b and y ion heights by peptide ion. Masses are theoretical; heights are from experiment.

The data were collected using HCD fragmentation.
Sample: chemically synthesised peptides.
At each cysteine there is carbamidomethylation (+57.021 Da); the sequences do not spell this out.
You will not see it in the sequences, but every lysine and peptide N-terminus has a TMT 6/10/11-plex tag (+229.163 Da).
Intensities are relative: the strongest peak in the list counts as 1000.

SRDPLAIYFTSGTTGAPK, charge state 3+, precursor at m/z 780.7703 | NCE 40
pic 237.168 intensité 50 [y2(2+)]
pic 294.669 intensité 120 [b3(2+)]
pic 317.202 intensité 80 [b1]
pic 376.276 intensité 660 [y1]
pic 399.737 intensité 80 [b5(2+)]
pic 435.256 intensité 360 [b6(2+)]
pic 473.328 intensité 1000 [y2]
pic 491.798 intensité 270 [b7(2+)]
pic 544.366 intensité 100 [y3]
pic 573.329 intensité 240 [b8(2+)]
pic 588.330 intensité 120 [b3]
pic 601.387 intensité 190 [y4]
pic 646.864 intensité 100 [b9(2+)]
pic 697.388 intensité 50 [b10(2+)]
pic 702.435 intensité 100 [y5]
pic 740.904 intensité 20 [b11(2+)]
pic 798.467 intensité 60 [b5]
pic 803.482 intensité 50 [y6]
pic 860.504 intensité 80 [y7]
pic 869.504 intensité 210 [b6]
pic 947.536 intensité 60 [y8]
pic 982.588 intensité 150 [b7]
pic 1048.584 intensité 40 [y9]
pic 1145.652 intensité 70 [b8]

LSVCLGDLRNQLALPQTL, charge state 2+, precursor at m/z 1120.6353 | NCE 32
pic 132.102 intensité 30 [y1]
pic 233.150 intensité 50 [y2]
pic 343.254 intensité 510 [b1]
pic 361.208 intensité 60 [y3]
pic 430.286 intensité 390 [b2]
pic 458.261 intensité 1000 [y4]
pic 529.355 intensité 260 [b3]
pic 571.345 intensité 130 [y5]
pic 622.355 intensité 40 [b9(2+)]
pic 679.377 intensité 40 [b10(2+)]
pic 689.385 intensité 210 [b4]
pic 743.406 intensité 90 [b11(2+)]
pic 799.948 intensité 170 [b12(2+)]
pic 802.469 intensité 120 [b5]
pic 835.466 intensité 560 [b13(2+)]
pic 859.491 intensité 40 [b6]
pic 892.009 intensité 630 [b14(2+)]
pic 940.535 intensité 40 [b15(2+)]
pic 974.518 intensité 530 [b7]
pic 1004.564 intensité 170 [b16(2+)]
pic 1055.088 intensité 90 [b17(2+)]
pic 1087.602 intensité 30 [b8]
pic 1153.669 intensité 40 [y10]
pic 1243.703 intensité 20 [b9]
pic 1266.753 intensité 350 [y11]
pic 1357.746 intensité 10 [b10]
pic 1381.780 intensité 10 [y12]
pic 1438.801 intensité 50 [y13]
pic 1485.805 intensité 20 [b11]
pic 1551.885 intensité 20 [y14]
pic 1598.889 intensité 20 [b12]
pic 1669.926 intensité 30 [b13]
pic 1711.916 intensité 20 [y15]
pic 1783.010 intensité 60 [b14]
pic 1898.016 intensité 10 [y17]

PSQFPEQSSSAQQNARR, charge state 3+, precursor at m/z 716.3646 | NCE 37
pic 175.119 intensité 480 [y1]
pic 201.632 intensité 10 [y3(2+)]
pic 258.654 intensité 20 [y4(2+)]
pic 322.683 intensité 10 [y5(2+)]
pic 327.223 intensité 10 [b1]
pic 331.220 intensité 10 [y2]
pic 386.712 intensité 10 [y6(2+)]
pic 402.257 intensité 20 [y3]
pic 414.255 intensité 250 [b2]
pic 422.231 intensité 30 [y7(2+)]
pic 465.747 intensité 20 [y8(2+)]
pic 509.263 intensité 30 [y9(2+)]
pic 516.300 intensité 20 [y4]
pic 542.314 intensité 1000 [b3]
pic 552.779 intensité 20 [y10(2+)]
pic 616.808 intensité 60 [y11(2+)]
pic 644.359 intensité 50 [y5]
pic 681.329 intensité 10 [y12(2+)]
pic 689.382 intensité 820 [b4]
pic 729.856 intensité 90 [y13(2+)]
pic 772.417 intensité 20 [y6]
pic 786.435 intensité 20 [b5]
pic 803.390 intensité 40 [y14(2+)]
pic 867.419 intensité 20 [y15(2+)]
pic 910.935 intensité 20 [y16(2+)]
pic 915.477 intensité 220 [b6]
pic 986.987 intensité 50 [b16(2+)]
pic 1017.518 intensité 30 [y9]
pic 1043.536 intensité 40 [b7]
pic 1104.550 intensité 30 [y10]
pic 1130.568 intensité 20 [b8]
pic 1217.600 intensité 20 [b9]
pic 1232.609 intensité 20 [y11]
pic 1304.632 intensité 30 [b10]
pic 1361.652 intensité 10 [y12]
pic 1458.704 intensité 40 [y13]